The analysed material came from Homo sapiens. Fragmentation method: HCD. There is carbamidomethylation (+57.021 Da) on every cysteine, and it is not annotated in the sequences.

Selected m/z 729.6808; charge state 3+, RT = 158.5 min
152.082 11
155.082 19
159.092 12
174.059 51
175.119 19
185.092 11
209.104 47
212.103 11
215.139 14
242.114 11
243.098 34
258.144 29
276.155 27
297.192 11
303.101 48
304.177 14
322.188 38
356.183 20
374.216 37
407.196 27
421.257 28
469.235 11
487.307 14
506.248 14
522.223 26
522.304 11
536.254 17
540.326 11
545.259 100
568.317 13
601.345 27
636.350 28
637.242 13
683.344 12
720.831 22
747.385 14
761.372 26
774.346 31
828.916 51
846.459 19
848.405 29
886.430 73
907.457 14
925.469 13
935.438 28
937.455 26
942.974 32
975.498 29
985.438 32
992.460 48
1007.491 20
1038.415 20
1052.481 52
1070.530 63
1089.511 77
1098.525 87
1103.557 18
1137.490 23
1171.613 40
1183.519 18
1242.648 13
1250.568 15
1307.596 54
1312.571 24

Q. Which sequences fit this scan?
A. (+42.01)-MEIDSRPGGLPGSSCNLGAAR
Posterior probability: 99%

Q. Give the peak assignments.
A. y1 (175.119) | y4 (374.216) | y6 (601.345) | y7 (761.372) | y8 (848.405) | y9 (935.438) | y10 (992.460) | y11 (1089.511) | y11++ (545.259) | y17++ (828.916) | y18++ (886.430) | y19++ (942.974) | y20++ (1007.491) | b1 (174.059) | b2 (303.101) | b6 (774.346) | b9 (985.438) | b10 (1098.525) | y11-H2O++ (536.254) | a10 (1070.530) | int PG (155.082) | int PGG (212.103) | int PGS (242.114)

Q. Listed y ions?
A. y1, y4, y6, y7, y8, y9, y10, y11, y17, y18, y19 and y20.

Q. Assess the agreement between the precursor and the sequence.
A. A theoretical m/z of 729.6809 puts the error at -0.1 ppm.